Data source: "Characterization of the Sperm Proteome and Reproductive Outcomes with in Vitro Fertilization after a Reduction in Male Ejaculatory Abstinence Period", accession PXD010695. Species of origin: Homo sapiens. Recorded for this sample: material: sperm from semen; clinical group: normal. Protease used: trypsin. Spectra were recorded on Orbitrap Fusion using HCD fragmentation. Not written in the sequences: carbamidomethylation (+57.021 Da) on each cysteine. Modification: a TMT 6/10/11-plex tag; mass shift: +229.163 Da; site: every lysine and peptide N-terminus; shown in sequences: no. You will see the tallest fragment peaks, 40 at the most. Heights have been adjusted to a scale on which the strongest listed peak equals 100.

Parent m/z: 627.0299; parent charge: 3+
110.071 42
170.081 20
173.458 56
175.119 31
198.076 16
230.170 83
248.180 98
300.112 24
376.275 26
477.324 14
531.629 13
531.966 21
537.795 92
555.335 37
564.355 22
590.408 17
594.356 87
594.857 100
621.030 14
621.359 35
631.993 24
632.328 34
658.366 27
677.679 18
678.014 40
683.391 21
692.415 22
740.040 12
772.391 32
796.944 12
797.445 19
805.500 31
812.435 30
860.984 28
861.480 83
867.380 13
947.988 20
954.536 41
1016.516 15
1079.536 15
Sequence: NKEEDLQSTK
Probability: 99%
Modifications: only the fixed ones
Elemental formula: C72[13C]12H142N17[15N]3O27
Theoretical neutral mass: 1878.0667 Da
Share of listed intensity explained: 26%
Bond coverage: 5 of 9
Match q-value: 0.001
Observed mass: 1878.068 Da
Order not fixed by the main ion series: N1-D5
Ion assignments:
* 537.795 = b5++
* 230.170 = intact tag
* 621.359 = prec-NH3+++
* 805.500 = y5
* 658.366 = b7++
* 376.275 = y1
* 564.355 = y3
* 692.415 = y4
* 621.030 = prec-H2O+++
* 477.324 = y2